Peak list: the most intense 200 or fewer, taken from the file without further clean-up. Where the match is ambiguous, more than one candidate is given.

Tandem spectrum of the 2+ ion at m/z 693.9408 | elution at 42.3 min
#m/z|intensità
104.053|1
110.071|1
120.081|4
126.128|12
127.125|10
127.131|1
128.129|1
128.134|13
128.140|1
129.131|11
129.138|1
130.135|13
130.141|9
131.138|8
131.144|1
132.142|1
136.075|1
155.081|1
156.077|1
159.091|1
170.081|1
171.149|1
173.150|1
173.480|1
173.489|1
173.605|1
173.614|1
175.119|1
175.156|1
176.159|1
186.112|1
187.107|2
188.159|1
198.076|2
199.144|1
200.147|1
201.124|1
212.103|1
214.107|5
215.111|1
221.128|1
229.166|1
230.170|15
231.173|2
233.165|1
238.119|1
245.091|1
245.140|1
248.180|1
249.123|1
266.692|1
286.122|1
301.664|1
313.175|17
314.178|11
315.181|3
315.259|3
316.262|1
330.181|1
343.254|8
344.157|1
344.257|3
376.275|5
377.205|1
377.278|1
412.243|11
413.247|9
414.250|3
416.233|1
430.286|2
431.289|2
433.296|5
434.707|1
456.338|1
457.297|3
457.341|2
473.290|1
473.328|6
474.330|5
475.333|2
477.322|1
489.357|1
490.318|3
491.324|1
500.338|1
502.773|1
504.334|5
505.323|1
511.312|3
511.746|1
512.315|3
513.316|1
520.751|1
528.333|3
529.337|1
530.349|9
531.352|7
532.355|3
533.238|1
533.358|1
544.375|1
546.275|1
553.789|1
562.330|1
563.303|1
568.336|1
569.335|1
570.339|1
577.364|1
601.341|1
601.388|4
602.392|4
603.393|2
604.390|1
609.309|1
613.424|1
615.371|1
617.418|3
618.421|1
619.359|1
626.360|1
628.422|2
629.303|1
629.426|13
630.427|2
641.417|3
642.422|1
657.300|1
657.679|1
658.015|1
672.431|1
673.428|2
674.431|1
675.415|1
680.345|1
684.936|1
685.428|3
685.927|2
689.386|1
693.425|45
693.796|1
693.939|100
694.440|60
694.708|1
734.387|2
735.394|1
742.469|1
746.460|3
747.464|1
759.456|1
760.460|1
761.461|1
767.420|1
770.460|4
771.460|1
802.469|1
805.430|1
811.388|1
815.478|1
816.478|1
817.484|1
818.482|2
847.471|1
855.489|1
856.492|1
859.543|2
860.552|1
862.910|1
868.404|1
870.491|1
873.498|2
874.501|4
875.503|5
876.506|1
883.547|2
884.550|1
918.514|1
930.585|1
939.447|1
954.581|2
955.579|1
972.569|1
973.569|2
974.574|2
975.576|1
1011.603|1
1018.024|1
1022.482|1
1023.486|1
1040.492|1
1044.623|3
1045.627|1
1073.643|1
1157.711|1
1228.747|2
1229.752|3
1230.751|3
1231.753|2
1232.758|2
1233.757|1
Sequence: (+229.16)-INALEIAGK(+229.16)
Match probability: 99%
Chemical formula: C57[13C]8H113N13[15N]2O17 | Calculated monoisotopic mass: 1385.8648 Da | Error: +1.6 ppm | Backbone bonds with an ion: 8 of 8 | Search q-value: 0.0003 | Cleavage: one end was not made by the enzyme
Annotation:
- reporter, 126.128
- reporter, 127.125
- reporter, 127.131
- reporter, 128.129
- reporter, 128.134
- reporter, 128.140
- reporter, 129.131
- reporter, 129.138
- reporter, 130.135
- reporter, 130.141
- reporter, 131.138
- reporter, 131.144
- reporter isotope, 132.142
- tag ion, 230.170
- tag ion isotope, 231.173
- a1, 315.259
- a1 isotope, 316.262
- b1, 343.254
- b1 isotope, 344.257
- y1, 376.275
- y1 isotope, 377.278
- y2, 433.296
- b2, 457.297
- a3, 500.338
- y3, 504.334
- b3-17, 511.312
- b3, 528.333
- b3 isotope, 529.337
- a4, 613.424
- y4, 617.418
- y4 isotope, 618.421
- b4, 641.417
- b4 isotope, 642.422
- p-18(2+), 684.936
- p-17(2+), 685.428
- p-17(2+) isotope, 685.927
- p(2+), 693.939
- p(2+) isotope, 694.440
- a5, 742.469
- y5, 746.460
- y5 isotope, 747.464
- b5, 770.460
- b5 isotope, 771.460
- y6, 859.543
- y6 isotope, 860.552
- b6, 883.547
- b6 isotope, 884.550
- y7, 930.585
- b7, 954.581
- b7 isotope, 955.579
- b8, 1011.603
- y8, 1044.623
- y8 isotope, 1045.627

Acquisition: Origin (species): Oceanidesulfovibrio marinus. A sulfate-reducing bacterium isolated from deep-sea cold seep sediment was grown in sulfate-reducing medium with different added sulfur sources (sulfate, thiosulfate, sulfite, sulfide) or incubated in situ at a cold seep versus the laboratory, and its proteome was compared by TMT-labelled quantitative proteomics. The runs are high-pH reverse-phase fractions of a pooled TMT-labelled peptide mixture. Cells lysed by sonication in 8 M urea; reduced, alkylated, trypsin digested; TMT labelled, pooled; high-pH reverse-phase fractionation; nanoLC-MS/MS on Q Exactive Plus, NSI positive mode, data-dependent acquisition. Conditions of this sample: run type: fraction series; strain: CS1; material: cells. The proteins had been digested by trypsin. MS2 spectra: HCD, acquired on Q Exactive Plus.